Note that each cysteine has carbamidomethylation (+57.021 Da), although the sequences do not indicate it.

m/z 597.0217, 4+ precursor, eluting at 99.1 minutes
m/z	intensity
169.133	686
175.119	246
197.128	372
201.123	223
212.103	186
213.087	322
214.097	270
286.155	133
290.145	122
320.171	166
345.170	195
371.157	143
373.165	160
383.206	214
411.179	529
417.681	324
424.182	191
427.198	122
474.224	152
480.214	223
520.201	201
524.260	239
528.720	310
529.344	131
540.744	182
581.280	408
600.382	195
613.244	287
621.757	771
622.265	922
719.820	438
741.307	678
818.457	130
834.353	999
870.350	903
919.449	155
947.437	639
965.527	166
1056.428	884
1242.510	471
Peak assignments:
int. PV-CO	169.133
y1	175.119
int. PV	197.128
int. PN	212.103
int. PD	213.087
int. VW	286.155
y2	290.145
int. WW-CO	345.170
y6^2	371.157
int. WW	373.165
int. PVW	383.206
b3	411.179
b7^2	417.681
int. PNPD	424.182
b8^2	474.224
y11^3	480.214
y8-NH3^2	520.201
y4	524.260
y8^2	528.720
y5	581.280
y9-NH3^2	613.244
y9^2	621.757
y11^2	719.820
y6	741.307
b7	834.353
y7	870.350
a8	919.449
b8	947.437
y8	1056.428
y9	1242.510
Suggested sequence: LCHPNPDLPVWWECGPHDR [secure]
Precursor mass error: -0.1 ppm
Intensity explained: 82%
Backbone bonds with an ion: 11 of 18
Organism: Homo sapiens

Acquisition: This one is from Homo sapiens. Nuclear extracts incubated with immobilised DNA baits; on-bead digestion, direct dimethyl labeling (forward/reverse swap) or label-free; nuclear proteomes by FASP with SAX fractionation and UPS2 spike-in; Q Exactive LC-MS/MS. Sample conditions: strain: K562; treatment: none (nuclear proteome); extract: nuclear extract, FASP digest; method: label-free, SAX fractionation; fraction: SAX pH 4. The enzyme used for digestion was trypsin. Fragment ions were generated by HCD.